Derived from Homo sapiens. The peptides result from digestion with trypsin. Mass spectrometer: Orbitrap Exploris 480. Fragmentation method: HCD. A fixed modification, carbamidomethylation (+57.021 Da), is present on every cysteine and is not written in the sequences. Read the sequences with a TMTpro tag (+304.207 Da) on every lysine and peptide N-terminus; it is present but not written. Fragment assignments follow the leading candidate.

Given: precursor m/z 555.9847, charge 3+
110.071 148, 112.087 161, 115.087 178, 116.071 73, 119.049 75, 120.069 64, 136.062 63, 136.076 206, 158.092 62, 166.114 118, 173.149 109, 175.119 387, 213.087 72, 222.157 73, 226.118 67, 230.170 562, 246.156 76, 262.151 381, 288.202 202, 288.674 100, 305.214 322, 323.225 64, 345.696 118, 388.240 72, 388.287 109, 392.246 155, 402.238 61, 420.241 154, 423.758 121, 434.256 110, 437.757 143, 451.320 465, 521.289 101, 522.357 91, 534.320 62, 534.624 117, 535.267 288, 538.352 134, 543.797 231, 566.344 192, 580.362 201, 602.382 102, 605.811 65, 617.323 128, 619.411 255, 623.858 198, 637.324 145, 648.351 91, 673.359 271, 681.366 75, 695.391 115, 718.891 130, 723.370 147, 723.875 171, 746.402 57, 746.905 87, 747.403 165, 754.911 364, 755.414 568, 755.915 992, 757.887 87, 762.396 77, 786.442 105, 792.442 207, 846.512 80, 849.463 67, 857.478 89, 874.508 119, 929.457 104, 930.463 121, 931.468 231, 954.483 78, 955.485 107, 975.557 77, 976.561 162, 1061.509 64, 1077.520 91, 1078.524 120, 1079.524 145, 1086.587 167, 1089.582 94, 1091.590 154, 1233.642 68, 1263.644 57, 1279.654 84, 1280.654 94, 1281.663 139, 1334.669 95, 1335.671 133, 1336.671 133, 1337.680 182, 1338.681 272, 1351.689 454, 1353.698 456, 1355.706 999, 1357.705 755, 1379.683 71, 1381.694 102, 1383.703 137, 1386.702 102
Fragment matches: imm R-17 112.087, b2^2+ 288.674, cleaved tag 305.214, b3^2+ 345.696, a1 392.246, b4^2+ 402.238, b1 420.241, b5^2+ 437.757, y1 451.320, b7^2+ 543.797, y2 580.362, y8^2+ 623.858, b3-17 673.359, y3 695.391, b4-17 786.442, y4 792.442, a5 846.512, b5-17 857.478, b5 874.508, y6 976.561, b7 1086.587
Match: DRNLAPDEK
Conf.: firm, 99%
Modifications: only the fixed ones | Molecular formula: C59[13C]14H122N16[15N]4O23 | Theoretical neutral mass: 1664.9343 Da | Precursor error: -1.2 ppm | Bond coverage: 8 of 8 | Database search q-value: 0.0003 | From protein: Luc7-like protein 3 (LUC7L3, O95232) | Protein positions: 15-23 | Protein's organism: Homo sapiens | Precursor neutral mass: 1664.932 Da | Residues whose order the peaks leave open: none